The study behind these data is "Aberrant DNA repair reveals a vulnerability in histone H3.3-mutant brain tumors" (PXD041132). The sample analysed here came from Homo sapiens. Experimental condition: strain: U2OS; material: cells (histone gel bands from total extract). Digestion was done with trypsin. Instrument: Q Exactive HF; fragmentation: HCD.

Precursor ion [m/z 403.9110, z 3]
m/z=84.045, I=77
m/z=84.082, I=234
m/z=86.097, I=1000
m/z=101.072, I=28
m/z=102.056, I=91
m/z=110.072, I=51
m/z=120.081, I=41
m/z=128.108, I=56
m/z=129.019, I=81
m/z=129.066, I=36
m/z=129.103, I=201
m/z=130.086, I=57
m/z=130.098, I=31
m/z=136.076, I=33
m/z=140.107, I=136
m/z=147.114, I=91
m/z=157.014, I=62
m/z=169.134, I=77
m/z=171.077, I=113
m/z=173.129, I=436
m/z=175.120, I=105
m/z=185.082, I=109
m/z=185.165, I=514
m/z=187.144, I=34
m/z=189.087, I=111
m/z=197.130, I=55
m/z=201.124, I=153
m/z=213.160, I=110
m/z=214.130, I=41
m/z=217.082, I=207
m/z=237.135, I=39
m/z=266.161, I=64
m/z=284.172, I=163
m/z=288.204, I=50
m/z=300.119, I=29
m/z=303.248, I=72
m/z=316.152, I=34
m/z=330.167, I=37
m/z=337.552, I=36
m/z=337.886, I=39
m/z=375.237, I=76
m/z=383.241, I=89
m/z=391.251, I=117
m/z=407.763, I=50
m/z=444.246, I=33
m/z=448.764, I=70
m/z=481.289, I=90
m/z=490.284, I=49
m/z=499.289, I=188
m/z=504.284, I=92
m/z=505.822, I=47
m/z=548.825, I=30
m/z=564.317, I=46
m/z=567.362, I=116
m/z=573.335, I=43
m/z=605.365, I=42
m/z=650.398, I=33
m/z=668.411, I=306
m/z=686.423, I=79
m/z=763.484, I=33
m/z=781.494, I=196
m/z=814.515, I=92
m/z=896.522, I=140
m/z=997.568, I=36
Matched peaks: imm. K-NH3 84.082 | imm. L/I 86.097 | imm. H 110.072 | y1-H2O 129.103 | y1-NH3 130.086 | y1 147.114 | internal-VT-CO 173.129 | a2 185.165 | internal-TD-CO 189.087 | internal-VT 201.124 | b2 213.160 | internal-TD 217.082 | internal-VH 237.135 | y2-H2O 266.161 | y2 284.172 | internal-VTD 316.152 | internal-TDL 330.167 | y3 383.241 | y6^2 391.251 | y7^2 448.764 | y8-H2O^2 490.284 | y8^2 499.289 | y9^2 548.825 | y4 567.362 | precursor^2 605.365 | y5-H2O 650.398 | y5 668.411 | y6-H2O 763.484 | y6 781.494 | y7 896.522 | y8 997.568
Sequence: LVTDLTK(+56.03)VHK
Probability correct: 90%
Other possibilities: none found
PTMs: propionylation on K7
Mass error: -1.4 ppm
Bonds covered: 9 of 9
Species: Bos taurus